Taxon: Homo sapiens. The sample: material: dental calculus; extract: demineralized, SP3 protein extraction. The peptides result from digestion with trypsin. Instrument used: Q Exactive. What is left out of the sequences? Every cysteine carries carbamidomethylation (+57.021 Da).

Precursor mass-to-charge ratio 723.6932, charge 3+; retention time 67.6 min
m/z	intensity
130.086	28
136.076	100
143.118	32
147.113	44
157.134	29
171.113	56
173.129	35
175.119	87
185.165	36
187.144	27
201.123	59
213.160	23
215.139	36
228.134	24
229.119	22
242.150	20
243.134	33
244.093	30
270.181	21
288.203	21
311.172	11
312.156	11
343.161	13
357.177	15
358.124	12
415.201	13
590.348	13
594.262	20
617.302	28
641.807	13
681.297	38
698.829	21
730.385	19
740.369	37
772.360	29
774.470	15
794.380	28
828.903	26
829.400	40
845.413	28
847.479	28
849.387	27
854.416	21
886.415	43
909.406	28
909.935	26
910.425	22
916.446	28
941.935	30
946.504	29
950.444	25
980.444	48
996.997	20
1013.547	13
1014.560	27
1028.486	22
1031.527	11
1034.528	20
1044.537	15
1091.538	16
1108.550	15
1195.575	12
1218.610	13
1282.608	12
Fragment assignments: 143.12: a2, 171.11: b2, 175.12: y1, 270.18: b3, 343.16: VQD internal, 357.18: QDL internal, 594.26: y6, 617.30: y7-CH4SO, 641.81: y13^2, 681.30: y7, 698.83: y14^2, 730.39: y8-CH4SO, 772.36: y15^2, 794.38: y8, 828.90: y16^2, 829.40: y16^2+i, 845.41: y9-CH4SO, 854.42: y17-CH4SO^2, 886.42: y17^2, 909.41: y9, 916.45: y10-CH4SO, 941.94: y18-NH3^2, 950.44: y18^2, 980.44: y10, 1028.49: y20^2, 1044.54: y11-CH4SO, 1108.55: y11, 1195.58: y12, 1218.61: y13-CH4SO, 1282.61: y13
Peptide candidates:
1) LGVQDLFNSSKADLSGM(+15.99)SGAR (0.99)
Modified residues: oxidation on M17 | Elemental formula: C90H149N27O33S | Calculated monoisotopic mass: 2168.0532 Da | Precursor mass error: +2.1 ppm | Share of listed intensity explained: 47% | Order taken from the database: G16-A20